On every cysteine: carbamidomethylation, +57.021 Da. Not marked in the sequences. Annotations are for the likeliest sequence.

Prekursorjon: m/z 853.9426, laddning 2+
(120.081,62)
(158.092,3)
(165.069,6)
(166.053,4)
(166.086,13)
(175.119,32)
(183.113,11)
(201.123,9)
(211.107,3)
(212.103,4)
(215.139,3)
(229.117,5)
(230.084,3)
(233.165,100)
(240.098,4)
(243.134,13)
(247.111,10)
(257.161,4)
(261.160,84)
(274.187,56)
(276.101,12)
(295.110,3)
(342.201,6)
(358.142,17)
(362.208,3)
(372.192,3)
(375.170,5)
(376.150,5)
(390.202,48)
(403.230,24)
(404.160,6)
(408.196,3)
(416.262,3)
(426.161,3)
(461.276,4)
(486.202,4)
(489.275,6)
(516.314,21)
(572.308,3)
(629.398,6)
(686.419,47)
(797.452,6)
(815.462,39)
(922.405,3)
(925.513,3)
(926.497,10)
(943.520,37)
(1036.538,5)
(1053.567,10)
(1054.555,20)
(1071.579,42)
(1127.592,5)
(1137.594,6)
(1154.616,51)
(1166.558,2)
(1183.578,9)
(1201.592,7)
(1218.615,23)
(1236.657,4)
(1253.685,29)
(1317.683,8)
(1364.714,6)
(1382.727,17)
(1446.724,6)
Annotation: 120.081 Imm-F, 158.092 y1-17, 175.119 y1, 201.123 internal-EV-28, 211.107 internal-EV-18, 215.139 internal-LE-28, 229.117 internal-EV, 233.165 a2, 243.134 internal-LE, 247.111 internal-VM[+15.9949], 257.161 y2-17, 261.160 b2, 274.187 y2, 276.101 internal-M[+15.9949]Q, 342.201 internal-LEV, 362.208 a3, 372.192 b3-18, 375.170 internal-VM[+15.9949]Q, 390.202 b3, 403.230 y3, 404.160 internal-M[+15.9949]QQ, 461.276 a4, 489.275 b4, 516.314 y4, 572.308 b5-64, 629.398 y5, 686.419 y6, 797.452 y7-18, 815.462 y7, 925.513 y8-18, 926.497 y8-17, 943.520 y8, 1053.567 y9-18, 1054.555 y9-17, 1071.579 y9, 1154.616 y10-64, 1201.592 y10-17, 1218.615 y10, 1253.685 y11-64, 1317.683 y11, 1382.727 y12-64, 1446.724 y12
Best hit: FLEVM[+15.9949]QQEGLLEVR (99%)
Mods: oxidation on M5
Intensity explained: 88%
Precursor neutral mass: 1705.871 Da
Order not fixed by the main ion series: F1-L2

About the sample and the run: Species listed for the study: Spodoptera frugiperda and Trichoplusia ni. Experimental condition: strain: Sf21; material: cells; extract: tryptic peptides, high pH reversed-phase prefractionated; method: MaxQuant Andromeda peak list, HCD FTMS. Digestion enzyme: trypsin. Charge deconvolution was applied to those fragments whose charge was readable.